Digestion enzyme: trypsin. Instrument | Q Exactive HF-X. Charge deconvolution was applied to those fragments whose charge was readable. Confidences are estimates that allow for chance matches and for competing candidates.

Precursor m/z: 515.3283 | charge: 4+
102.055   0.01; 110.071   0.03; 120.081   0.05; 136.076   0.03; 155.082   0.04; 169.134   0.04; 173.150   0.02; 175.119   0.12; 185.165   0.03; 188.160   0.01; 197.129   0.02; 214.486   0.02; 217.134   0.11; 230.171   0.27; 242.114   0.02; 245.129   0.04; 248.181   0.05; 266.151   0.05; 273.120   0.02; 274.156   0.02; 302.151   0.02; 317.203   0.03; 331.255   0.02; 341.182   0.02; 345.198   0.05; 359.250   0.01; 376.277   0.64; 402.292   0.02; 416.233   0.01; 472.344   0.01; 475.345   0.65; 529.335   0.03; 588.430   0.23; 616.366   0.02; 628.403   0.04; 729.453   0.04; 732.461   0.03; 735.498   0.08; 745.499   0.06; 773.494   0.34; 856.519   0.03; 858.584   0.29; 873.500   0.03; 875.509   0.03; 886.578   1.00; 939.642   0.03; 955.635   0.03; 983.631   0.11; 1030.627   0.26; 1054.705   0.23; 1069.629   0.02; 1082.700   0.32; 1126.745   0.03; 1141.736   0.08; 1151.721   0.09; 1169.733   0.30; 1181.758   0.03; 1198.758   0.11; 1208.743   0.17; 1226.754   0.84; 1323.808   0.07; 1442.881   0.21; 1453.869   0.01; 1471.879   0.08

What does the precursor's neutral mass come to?
2057.284 Da, where the mass equals 4 times (m/z − 1.00728).

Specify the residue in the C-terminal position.
Lysine [K].

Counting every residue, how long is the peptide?
Length: 13 residues.

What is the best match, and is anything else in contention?
[+229.1629]-DAK[+229.1629]IPVSGPFLVK[+229.1629] (very strong)

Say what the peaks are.
ion	m/z
imm. F	120.081
int. GP	155.082
int. PV-28	169.134
int. PV	197.129
int. PF-28	217.134
cleaved tag	230.171
int. SGP	242.114
int. PF	245.129
int. GPF	302.151
a1	317.203
int. PVSG	341.182
b1	345.198
y1-17	359.250
y1	376.277
b2	416.233
y2	475.345
y8-18^2	529.335
y3	588.430
y4	735.498
a3	745.499
b3	773.494
a4	858.584
b4	886.578
a5	955.635
b5	983.631
a6	1054.705
b6	1082.700
a7	1141.736
b7-18	1151.721
b7	1169.733
a8	1198.758
b8-18	1208.743
b8	1226.754
b9	1323.808

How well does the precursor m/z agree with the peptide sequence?
Compared with the calculated m/z (515.3287), the error amounts to -0.8 ppm.

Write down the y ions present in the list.
y1, y2, y3 and y4.

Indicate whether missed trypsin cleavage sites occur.
Total missed: 1 (after K3).